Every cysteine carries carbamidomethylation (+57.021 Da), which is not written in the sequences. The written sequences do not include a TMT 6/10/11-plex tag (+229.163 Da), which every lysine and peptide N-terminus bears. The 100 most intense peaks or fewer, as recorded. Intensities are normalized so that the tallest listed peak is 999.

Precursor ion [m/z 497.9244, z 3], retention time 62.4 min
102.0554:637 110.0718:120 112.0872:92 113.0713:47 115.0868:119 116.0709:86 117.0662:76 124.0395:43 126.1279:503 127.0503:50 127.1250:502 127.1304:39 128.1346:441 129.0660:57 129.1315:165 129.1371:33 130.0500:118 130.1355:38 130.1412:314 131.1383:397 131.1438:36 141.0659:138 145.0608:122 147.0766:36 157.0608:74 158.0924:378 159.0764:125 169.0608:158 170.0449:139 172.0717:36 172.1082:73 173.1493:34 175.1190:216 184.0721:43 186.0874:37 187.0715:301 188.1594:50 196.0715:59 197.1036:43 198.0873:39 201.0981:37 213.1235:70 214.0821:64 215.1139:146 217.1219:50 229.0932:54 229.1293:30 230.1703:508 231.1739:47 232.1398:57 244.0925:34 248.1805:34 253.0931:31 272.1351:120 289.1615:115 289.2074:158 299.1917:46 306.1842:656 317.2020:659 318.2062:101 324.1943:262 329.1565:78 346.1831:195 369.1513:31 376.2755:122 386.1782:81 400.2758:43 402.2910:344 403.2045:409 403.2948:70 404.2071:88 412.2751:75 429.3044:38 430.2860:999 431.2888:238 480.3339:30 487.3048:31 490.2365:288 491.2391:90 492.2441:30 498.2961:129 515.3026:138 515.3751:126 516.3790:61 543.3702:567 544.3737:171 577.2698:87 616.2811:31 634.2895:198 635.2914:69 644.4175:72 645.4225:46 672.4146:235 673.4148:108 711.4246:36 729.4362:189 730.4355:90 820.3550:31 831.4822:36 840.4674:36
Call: SLLEGEGSSGGGGR [high, 99%]
Modifications: only the fixed ones | Molecular formula: C57[13C]4H103N18[15N]O24 | Mass error: -0.9 ppm | Backbone bonds with an ion: 13 of 13 | Organism: Homo sapiens | Neutral mass: 1490.751 Da | Residues whose order the peaks leave open: none
Fragment assignments:
ion	m/z
y1	175.1190
y2	232.1398
y3	289.1615
y4	346.1831
y5	403.2045
y6	490.2365
y7	577.2698
y8	634.2895
y10	820.3550
b1	317.2020
b2	430.2860
b3	543.3702
b4	672.4146
b5	729.4362
y1-NH3	158.0924
y2-NH3	215.1139
y3-NH3	272.1351
y4-NH3	329.1565
y5-NH3	386.1782
y8-H2O	616.2811
b2-H2O	412.2751
b5-H2O	711.4246
b6-H2O	840.4674
a1	289.2074
a2	402.2910
a3	515.3751
a4	644.4175
internal GS-CO	117.0662
internal GS-H2O	127.0503
internal GS	145.0608
internal EG-CO	159.0764
internal EG-H2O	169.0608
internal GGG	172.0717
internal EG	187.0715
internal GGGG	229.0932
internal GEG	244.0925
Imm-E	102.0554
Imm-R-NH3	112.0872
whole tag	230.1703
reporter	126.1279
reporter	127.1250
reporter	127.1304
reporter	128.1346
reporter	129.1315
reporter	129.1371
reporter	130.1355
reporter	130.1412
reporter	131.1383
reporter	131.1438
whole tag isotope	231.1739
b1 isotope	318.2062
a2 isotope	403.2948
y5 isotope	404.2071
b2 isotope	431.2888
y6 isotope	491.2391
y6 2nd isotope	492.2441
a3 isotope	516.3790
b3 isotope	544.3737
y8 isotope	635.2914
a4 isotope	645.4225
b4 isotope	673.4148
b5 isotope	730.4355

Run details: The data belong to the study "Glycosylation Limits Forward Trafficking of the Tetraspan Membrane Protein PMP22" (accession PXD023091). The sample under study is from Homo sapiens. The sample: strain: HEK293; material: cell lysate; treatment: anti-myc co-immunoprecipitation (PMP22 bait); extract: anti-myc immunoprecipitate; method: TMT 6-plex, MudPIT LC-MS/MS. Proteolysis was carried out with trypsin. Fragmented using HCD.